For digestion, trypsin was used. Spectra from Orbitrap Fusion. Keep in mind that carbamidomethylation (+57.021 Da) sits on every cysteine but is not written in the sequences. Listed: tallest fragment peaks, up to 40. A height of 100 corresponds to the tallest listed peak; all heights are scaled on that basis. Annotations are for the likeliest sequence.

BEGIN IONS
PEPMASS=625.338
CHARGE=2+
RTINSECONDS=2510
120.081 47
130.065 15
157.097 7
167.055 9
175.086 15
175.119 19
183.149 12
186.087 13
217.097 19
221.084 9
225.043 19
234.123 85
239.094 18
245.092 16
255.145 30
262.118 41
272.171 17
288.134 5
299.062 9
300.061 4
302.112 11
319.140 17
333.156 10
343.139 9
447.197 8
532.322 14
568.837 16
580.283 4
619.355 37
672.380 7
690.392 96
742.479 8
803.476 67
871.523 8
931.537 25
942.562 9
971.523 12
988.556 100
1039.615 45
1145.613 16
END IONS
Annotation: y1+ +R (175.12), y2+ +P (272.17), y4+ +FL (532.32), y5+ +S (619.36), y6+ +A (690.39), y7+ +I (803.48), y8+ +Q (931.54), y9+ +G (988.56), b2+ +NF (262.12), b3+ +G (319.14), b4+ +Q (447.20), y2-NH3+ (255.15), y6-H2O+ (672.38), y9-NH3+ (971.52), b2-NH3+ (245.09), b3-NH3+ (302.11), a2+ (234.12), internal GQ (186.09), internal FGQ (333.16), Imm-F (120.08)
Best hit: NFGQIASFLPR
Estimated confidence: 0.99
Mods: none; Elemental formula: C58H88N16O15; Intensity explained: 73%; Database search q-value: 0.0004; Observed mass: 1248.661 Da